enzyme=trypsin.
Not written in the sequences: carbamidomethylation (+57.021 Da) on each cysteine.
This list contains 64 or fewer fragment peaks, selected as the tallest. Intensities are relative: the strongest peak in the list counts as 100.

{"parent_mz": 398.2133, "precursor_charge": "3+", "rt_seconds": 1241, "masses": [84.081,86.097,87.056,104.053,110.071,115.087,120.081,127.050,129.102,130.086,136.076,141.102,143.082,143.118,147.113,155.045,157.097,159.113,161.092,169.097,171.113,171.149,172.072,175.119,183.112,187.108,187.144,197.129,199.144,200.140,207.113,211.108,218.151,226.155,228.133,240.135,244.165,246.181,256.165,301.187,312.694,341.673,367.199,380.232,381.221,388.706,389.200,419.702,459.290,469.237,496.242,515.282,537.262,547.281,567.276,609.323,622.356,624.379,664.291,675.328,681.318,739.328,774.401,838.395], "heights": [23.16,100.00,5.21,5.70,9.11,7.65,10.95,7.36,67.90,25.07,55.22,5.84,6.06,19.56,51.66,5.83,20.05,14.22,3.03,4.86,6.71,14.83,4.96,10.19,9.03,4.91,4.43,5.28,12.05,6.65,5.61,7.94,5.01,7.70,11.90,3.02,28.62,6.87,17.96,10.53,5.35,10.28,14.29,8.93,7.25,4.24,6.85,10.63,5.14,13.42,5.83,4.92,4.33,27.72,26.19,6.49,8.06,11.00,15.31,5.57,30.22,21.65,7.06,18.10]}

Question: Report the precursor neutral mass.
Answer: The calculation (m/z − 1.00728) × 3 returns 1191.618 Da.

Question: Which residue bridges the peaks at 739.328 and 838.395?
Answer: Gap of 99.067 observed, consistent with residue mass 99.068 for valine (V).

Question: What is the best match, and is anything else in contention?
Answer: VGVVVSDKM(ox)DK (99%)

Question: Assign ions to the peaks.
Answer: imm K-NH3 (84.08), imm M (104.05), a2 (129.10), y1-NH3 (130.09), y1 (147.11), b2 (157.10), b3 (256.17), y7^2 (419.70), y8^2 (469.24), y10-CH4SO^2 (515.28), y10^2 (547.28), y6-CH4SO (675.33), y6 (739.33), y7-CH4SO (774.40), y7 (838.40)

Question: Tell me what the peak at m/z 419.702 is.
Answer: The ion y7^2 accounts for m/z 419.702: the last 7 residues (VSDKMDK), charge 2+.

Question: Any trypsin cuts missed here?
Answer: 1 in total, after K8.